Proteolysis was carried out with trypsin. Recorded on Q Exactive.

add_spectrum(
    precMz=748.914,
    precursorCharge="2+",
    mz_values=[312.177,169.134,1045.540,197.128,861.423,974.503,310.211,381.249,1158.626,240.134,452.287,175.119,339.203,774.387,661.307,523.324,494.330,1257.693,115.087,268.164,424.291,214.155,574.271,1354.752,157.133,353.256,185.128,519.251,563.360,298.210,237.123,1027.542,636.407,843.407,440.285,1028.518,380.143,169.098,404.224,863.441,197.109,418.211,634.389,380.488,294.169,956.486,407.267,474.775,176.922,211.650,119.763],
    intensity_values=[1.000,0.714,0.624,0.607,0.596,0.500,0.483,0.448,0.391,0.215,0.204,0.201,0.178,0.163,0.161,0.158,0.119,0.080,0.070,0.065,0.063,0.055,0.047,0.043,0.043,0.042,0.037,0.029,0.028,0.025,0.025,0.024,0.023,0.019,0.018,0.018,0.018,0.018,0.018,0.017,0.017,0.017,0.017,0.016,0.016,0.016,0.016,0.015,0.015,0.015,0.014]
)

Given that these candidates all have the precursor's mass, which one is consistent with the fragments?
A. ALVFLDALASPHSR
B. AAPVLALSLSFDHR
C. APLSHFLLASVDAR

B = AAPVLALSLSFDHR.

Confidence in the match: 99%
Fragment matches:
m/z 175.119: y1+
m/z 312.177: y2+
m/z 574.271: y4+
m/z 661.307: y5+
m/z 774.387: y6+
m/z 861.423: y7+
m/z 974.503: y8+
m/z 1045.540: y9+
m/z 1158.626: y10+
m/z 1257.693: y11+
m/z 1354.752: y12+
m/z 240.134: b3+
m/z 339.203: b4+
m/z 452.287: b5+
m/z 523.324: b6+
m/z 636.407: b7+
m/z 294.169: y2-H2O+
m/z 843.407: y7-H2O+
m/z 956.486: y8-H2O+
m/z 1027.542: y9-H2O+
m/z 1028.518: y9-NH3+
m/z 115.087: a2+
m/z 424.291: a5+
m/z 157.133: internal LA-CO
m/z 169.098: internal AP
m/z 169.134: internal PV-CO
m/z 185.128: internal LA
m/z 197.128: internal PV
m/z 268.164: internal APV
m/z 298.210: internal LAL
m/z 310.211: internal PVL
m/z 381.249: internal APVL
m/z 494.330: internal PVLAL